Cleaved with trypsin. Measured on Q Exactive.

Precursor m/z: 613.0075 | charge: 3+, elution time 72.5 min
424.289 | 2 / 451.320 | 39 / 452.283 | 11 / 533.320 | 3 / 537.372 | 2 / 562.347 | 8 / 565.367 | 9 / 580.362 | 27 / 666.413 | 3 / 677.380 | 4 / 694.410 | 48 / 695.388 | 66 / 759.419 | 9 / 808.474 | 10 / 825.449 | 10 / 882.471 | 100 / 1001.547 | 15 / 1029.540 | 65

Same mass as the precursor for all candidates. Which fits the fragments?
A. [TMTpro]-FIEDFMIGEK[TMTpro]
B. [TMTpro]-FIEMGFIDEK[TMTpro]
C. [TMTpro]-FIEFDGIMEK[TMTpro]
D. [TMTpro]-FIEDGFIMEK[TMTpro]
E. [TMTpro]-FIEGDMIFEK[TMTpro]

Best fit: B

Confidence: 0.99
Peak assignments: 882.47 b5, 695.39 y3, 1029.54 b6, 694.41 b3, 451.32 y1, 580.36 y2, 1001.55 a6, 452.28 b1, 825.45 b4, 808.47 y4, 565.37 b2, 562.35 y2-H2O, 677.38 y3-H2O, 666.41 a3, 424.29 a1, 537.37 a2